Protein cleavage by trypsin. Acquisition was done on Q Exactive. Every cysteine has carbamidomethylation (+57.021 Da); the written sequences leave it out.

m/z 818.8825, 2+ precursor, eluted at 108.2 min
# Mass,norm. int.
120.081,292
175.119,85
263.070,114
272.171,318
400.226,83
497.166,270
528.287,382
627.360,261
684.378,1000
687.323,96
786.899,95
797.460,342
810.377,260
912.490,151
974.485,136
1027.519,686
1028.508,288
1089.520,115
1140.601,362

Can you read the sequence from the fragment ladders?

From precursor m/z 818.8825 and charge 2+, the neutral mass comes to 1635.750 Da.

y-ion series, C-terminus onward, starting at 19.018 (water plus a proton):
y1 175.119: +156.101 = R
y2 272.171: +97.052 = P
y3 400.226: +128.055 = Q
y4 528.287: +128.061 = Q
y5 627.360: +99.073 = V
y6 684.378: +57.018 = G
y7 797.460: +113.082 = L/I
y8 912.490: +115.030 = D
y9 1027.519: +115.029 = D
y10 1140.601: +113.082 = L/I
From the last y ion to the intact peptide (MH+): 496.16 = residues not identified by this step

The steps fix [496.16 Da]LDDLGVQQPR, where a mass stands for residues that they leave open. Each L may be isoleucine.

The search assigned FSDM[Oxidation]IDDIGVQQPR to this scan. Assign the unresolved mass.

- FSDM[Oxidation]: calculated 496.163, observed 496.16
Total: 1635.756 Da calculated, 1635.750 Da from the precursor.

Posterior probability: 99%
Interpreted peaks:
m/z 684.38: y_6
m/z 1027.52: y_9
m/z 528.29: y_4
m/z 1140.60: y_10
m/z 797.46: y_7
m/z 272.17: y_2
m/z 120.08: immonium F
m/z 497.17: b_4
m/z 627.36: y_5
m/z 810.38: parent-17^2+
m/z 912.49: y_8
m/z 263.07: internal-DM[Oxidation]
m/z 175.12: y_1
m/z 400.23: y_3